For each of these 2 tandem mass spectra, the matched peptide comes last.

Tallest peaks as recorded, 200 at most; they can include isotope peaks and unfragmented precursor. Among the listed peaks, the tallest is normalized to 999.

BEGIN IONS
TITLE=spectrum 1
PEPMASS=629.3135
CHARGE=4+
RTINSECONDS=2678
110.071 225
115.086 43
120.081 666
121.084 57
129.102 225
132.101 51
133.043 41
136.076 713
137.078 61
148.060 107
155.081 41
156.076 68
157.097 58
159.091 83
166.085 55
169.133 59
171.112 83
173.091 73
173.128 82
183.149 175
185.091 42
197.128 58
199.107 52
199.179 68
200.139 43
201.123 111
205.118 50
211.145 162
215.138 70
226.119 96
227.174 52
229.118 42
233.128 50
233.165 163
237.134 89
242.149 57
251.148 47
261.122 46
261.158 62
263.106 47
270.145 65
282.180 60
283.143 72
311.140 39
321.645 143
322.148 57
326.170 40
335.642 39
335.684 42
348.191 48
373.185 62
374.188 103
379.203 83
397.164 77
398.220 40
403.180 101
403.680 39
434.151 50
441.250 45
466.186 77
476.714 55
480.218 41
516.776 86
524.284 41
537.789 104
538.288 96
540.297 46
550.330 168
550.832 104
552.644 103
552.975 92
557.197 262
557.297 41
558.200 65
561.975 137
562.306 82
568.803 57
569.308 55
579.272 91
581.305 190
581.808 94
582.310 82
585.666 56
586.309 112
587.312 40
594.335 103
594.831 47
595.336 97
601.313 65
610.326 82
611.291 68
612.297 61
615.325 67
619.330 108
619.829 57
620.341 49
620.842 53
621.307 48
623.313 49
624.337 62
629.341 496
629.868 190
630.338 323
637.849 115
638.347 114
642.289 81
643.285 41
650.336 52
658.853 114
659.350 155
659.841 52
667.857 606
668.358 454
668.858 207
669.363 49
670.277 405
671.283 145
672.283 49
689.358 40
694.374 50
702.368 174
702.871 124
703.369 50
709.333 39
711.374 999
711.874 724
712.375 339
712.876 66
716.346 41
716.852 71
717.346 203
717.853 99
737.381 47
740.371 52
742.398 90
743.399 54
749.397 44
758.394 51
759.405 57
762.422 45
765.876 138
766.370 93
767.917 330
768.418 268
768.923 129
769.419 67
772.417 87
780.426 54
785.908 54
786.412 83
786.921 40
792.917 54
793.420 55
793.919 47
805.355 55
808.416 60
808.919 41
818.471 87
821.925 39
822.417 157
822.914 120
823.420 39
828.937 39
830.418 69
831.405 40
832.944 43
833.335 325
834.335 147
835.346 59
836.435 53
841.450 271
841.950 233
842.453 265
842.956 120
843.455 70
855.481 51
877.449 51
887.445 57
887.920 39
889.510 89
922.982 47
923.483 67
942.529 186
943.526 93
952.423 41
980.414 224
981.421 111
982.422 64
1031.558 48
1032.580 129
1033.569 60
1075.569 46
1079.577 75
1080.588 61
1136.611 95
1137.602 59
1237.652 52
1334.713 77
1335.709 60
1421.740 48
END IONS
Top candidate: VHC(+57.02)C(+57.02)LYFISPTGHSLRPLDLE, probability 99%
Order not shown by the fragments: V1-H2, P17-L20
Ions assigned:
  110.071 imm(H)
  120.081 imm(F)
  121.084 imm(F) iso1
  133.043 imm(C(cam))
  136.076 imm(Y)
  137.078 imm(Y) iso1
  148.060 y1
  157.097 int. SP-28
  171.112 int. PT-28
  173.128 int. IS-28
  183.149 int. PL-28
  185.091 int. SP
  199.107 int. PT
  201.123 int. IS
  211.145 int. PL
  229.118 int. LD
  233.165 int. FI-28
  237.134 b2
  261.158 int. FI
  283.143 int. YF-28
  311.140 int. YF
  326.170 int. PLD
  335.642 b5^2+
  348.191 int. FIS
  397.164 b3
  434.151 int. C(+57.02)C(+57.02)L
  480.218 int. PTGHS
  540.297 y9^2+
  557.197 b4
  558.200 b4 iso1
  568.803 y10^2+
  569.308 y10^2+ iso1
  586.309 y5
  587.312 y5 iso1
  610.326 y11-18^2+
  619.330 y11^2+
  619.829 y11^2+ iso1
  642.289 a5
  658.853 y12-18^2+
  659.350 y12-17^2+
  667.857 y12^2+
  668.358 y12^2+ iso1
  668.858 y12^2+ iso2
  669.363 y12^2+ iso3
  670.277 b5
  671.283 b5 iso1
  672.283 b5 iso2
  702.368 y13-18^2+
  702.871 y13-18^2+ iso1
  703.369 y13-18^2+ iso2
  709.333 b12-18^2+
  711.374 y13^2+
  711.874 y13^2+ iso1
  712.375 y13^2+ iso2
  712.876 y13^2+ iso3
  742.398 y6
  743.399 y6 iso1
  759.405 y14-17^2+
  767.917 y14^2+
  768.418 y14^2+ iso1
  768.923 y14^2+ iso2
  769.419 y14^2+ iso3
  832.944 y15-17^2+
  833.335 b6
  834.335 b6 iso1
  835.346 b6 iso2
  841.450 y15^2+
  841.950 y15^2+ iso1
  842.453 y15^2+ iso2
  842.956 y15^2+ iso3
  855.481 y7
  922.982 y16^2+
  923.483 y16^2+ iso1
  942.529 y8
  943.526 y8 iso1
  980.414 b7
  981.421 b7 iso1
  982.422 b7 iso2
  1079.577 y9
  1080.588 y9 iso1
  1136.611 y10
  1237.652 y11
  1334.713 y12
  1335.709 y12 iso1
  1421.740 y13

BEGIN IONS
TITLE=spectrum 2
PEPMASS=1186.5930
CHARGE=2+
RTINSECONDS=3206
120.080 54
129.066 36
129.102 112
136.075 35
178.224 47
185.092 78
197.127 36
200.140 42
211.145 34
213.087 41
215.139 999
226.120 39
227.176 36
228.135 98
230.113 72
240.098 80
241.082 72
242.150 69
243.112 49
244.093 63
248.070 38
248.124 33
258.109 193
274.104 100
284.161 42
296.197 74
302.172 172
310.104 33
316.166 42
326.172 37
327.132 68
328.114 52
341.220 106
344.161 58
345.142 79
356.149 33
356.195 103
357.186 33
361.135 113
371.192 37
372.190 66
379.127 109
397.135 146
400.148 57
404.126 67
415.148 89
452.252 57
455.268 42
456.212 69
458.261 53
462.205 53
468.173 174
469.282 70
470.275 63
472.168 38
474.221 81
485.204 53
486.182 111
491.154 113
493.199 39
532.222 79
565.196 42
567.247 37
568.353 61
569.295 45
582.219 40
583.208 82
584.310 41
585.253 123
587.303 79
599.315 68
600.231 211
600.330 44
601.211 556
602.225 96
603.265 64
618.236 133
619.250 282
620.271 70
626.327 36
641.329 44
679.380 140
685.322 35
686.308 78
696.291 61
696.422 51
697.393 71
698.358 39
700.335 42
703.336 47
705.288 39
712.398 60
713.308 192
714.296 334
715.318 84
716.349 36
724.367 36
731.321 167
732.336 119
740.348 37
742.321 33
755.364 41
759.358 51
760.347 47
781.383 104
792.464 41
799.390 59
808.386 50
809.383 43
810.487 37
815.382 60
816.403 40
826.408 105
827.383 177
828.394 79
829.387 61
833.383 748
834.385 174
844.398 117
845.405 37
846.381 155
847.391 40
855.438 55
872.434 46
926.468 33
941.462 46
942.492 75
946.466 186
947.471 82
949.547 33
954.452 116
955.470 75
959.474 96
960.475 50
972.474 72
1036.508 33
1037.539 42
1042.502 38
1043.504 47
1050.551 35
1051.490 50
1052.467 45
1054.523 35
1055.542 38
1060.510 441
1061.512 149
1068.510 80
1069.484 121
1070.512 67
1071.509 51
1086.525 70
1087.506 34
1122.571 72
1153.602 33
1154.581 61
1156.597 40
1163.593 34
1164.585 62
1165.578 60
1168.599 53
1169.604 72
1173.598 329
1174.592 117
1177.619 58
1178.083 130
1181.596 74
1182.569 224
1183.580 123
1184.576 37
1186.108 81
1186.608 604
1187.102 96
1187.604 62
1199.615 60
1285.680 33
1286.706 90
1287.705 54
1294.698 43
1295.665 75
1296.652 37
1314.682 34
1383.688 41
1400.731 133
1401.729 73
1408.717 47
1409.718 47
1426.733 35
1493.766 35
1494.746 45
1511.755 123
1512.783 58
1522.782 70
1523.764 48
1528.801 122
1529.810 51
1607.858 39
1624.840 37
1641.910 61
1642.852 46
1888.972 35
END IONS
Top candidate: QESSADLLQNIINIKNEC(+57.02)SPV, probability 99%
Order not shown by the fragments: S4-D6, N16-E17, P20-V21
Ions assigned:
  185.092 int. SP
  197.127 y2-18
  200.140 int. NI-28
  215.139 y2
  227.176 int. LL
  228.135 int. NI
  230.113 a2
  240.098 b2-18
  241.082 b2-17
  242.150 int. LQ
  243.112 int. QN
  244.093 int. NE
  248.070 int. C(+57.02)S
  258.109 b2
  274.104 int. SAD
  284.161 y3-18
  302.172 y3
  327.132 b3-18
  328.114 b3-17
  341.220 int. NII
  345.142 b3
  356.195 int. LQN
  361.135 int. SSAD
  372.190 int. KNE
  404.126 int. NEC(+57.02)
  415.148 b4-17
  462.205 y4
  469.282 int. LLQN
  470.275 int. NIKN
  485.204 b5-18
  486.182 b5-17
  532.222 int. KNEC(+57.02)
  587.303 y10^2+
  600.231 b6-18
  601.211 b6-17
  618.236 b6
  705.288 y6
  713.308 b7-18
  714.296 b7-17
  731.321 b7
  815.382 y7-18
  826.408 b8-18
  827.383 b8-17
  833.383 y7
  834.385 y7 iso1
  844.398 b8
  845.405 b8 iso1
  946.466 y8
  947.471 y8 iso1
  954.452 b9-18
  972.474 b9
  1042.502 y9-18
  1043.504 y9-17
  1060.510 y9
  1061.512 y9 iso1
  1068.510 b10-18
  1069.484 b10-17
  1070.512 b19-18^2+
  1086.525 b10
  1122.571 y20^2+
  1173.598 y10
  1174.592 y10 iso1
  1178.083 p-17^2+
  1181.596 b11-18
  1182.569 b11-17
  1183.580 b11-17 iso1
  1184.576 b11-17 iso2
  1199.615 b11
  1286.706 y11
  1287.705 y11 iso1
  1295.665 b12-17
  1383.688 y12-17
  1400.731 y12
  1401.729 y12 iso1
  1408.717 b13-18
  1409.718 b13-17
  1426.733 b13
  1511.755 y13-17
  1522.782 b14-17
  1528.801 y13
  1529.810 y13 iso1
  1624.840 y14-17

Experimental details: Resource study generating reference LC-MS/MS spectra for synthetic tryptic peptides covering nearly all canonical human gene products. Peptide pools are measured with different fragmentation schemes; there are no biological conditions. Conditions of this sample: run type: standard. Precursors were fragmented using HCD. Material: synthetic peptides.